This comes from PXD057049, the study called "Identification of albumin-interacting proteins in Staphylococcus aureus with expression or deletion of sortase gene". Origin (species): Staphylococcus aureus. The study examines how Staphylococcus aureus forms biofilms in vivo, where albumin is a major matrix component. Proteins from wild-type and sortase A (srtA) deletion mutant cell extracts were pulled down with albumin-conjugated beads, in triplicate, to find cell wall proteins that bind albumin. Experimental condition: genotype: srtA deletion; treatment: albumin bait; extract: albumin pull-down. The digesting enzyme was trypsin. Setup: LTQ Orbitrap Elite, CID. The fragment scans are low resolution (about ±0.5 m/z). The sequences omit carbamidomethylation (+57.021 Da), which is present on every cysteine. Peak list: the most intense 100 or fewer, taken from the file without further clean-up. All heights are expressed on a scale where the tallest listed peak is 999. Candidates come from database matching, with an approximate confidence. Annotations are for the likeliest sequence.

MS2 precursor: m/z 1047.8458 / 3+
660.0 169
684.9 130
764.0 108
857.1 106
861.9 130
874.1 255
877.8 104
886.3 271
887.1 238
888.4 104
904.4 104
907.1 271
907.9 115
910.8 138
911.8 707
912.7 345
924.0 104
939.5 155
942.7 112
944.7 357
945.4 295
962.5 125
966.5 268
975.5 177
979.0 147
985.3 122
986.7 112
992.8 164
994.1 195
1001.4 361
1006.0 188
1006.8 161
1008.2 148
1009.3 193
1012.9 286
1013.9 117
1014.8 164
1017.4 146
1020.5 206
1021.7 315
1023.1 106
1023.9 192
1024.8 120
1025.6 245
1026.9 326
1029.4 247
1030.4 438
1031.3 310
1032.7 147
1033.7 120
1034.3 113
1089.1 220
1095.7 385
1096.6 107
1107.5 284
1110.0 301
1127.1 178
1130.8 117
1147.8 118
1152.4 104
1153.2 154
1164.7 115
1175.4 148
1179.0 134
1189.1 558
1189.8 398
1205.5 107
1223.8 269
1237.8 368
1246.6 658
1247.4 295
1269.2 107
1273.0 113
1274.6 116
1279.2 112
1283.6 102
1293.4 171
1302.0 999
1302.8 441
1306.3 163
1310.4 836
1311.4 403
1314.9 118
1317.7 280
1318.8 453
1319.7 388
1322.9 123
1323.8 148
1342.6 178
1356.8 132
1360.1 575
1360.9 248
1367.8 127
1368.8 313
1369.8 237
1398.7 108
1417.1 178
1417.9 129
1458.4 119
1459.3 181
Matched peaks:
m/z 857.1: y15^2+
m/z 944.7: y25^3+
m/z 966.5: y9
m/z 1095.7: y10
m/z 1096.6: y10 isotope
m/z 1189.1: y21^2+
m/z 1310.4: y23^2+
m/z 1360.1: y24^2+
Peptide matches:
1. FYLVQDYNSGNKFGWVKEGDVVYNTAK - high, 90%
PTMs: none; Monoisotopic mass: 3140.5244 Da; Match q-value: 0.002; Observed mass: 3140.516 Da